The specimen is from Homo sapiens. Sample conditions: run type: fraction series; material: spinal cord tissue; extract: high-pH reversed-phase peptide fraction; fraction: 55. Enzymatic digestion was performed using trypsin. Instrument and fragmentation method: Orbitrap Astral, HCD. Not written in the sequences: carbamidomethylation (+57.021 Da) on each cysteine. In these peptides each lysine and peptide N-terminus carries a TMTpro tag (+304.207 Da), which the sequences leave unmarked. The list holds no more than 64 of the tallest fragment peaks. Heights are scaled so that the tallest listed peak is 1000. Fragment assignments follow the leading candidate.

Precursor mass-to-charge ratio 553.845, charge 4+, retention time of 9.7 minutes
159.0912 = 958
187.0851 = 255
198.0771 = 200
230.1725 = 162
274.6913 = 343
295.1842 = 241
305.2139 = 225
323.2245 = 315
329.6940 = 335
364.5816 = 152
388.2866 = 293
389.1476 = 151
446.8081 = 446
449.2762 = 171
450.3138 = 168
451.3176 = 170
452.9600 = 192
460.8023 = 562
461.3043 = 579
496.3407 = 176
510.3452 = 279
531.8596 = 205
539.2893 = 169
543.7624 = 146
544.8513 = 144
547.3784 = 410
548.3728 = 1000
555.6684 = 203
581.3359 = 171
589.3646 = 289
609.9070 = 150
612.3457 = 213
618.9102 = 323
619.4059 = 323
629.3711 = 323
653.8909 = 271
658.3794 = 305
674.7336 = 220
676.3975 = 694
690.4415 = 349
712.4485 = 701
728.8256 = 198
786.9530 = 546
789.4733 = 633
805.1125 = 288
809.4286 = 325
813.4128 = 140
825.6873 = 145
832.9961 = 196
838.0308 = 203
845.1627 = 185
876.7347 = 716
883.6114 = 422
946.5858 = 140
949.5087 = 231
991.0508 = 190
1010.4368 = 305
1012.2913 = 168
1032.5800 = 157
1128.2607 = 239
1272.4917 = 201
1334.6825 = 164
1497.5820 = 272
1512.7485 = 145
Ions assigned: 451.3176 -> y1 +K, 548.3728 -> y2 +P, 274.6913 -> y2^2, 547.3784 -> y4^2 +LK, 619.4059 -> y6^2 +GS, 712.4485 -> y7^2 +W, 461.3043 -> b2 +GV, 589.3646 -> b3 +Q, 676.3975 -> b4 +S, 789.4733 -> b5 +L, 1032.5800 -> b7 +WG, 832.9961 -> b10^2 +SLK, 658.3794 -> b4-H2O, 690.4415 -> GSLK internal, 159.0912 -> imm(W), 305.2139 -> cleaved tag
Rank 1: GVQSLWGSLKPK (0.99)
PTMs: only the fixed ones; Elemental formula: C84[13C]21H173N19[15N]6O25; Monoisotopic mass: 2211.3561 Da; Bonds covered: 9 of 11; From protein: Amyloid beta precursor protein binding family B member 1 (APBB1, O00213); Taxon: Homo sapiens; Measured neutral mass: 2211.351 Da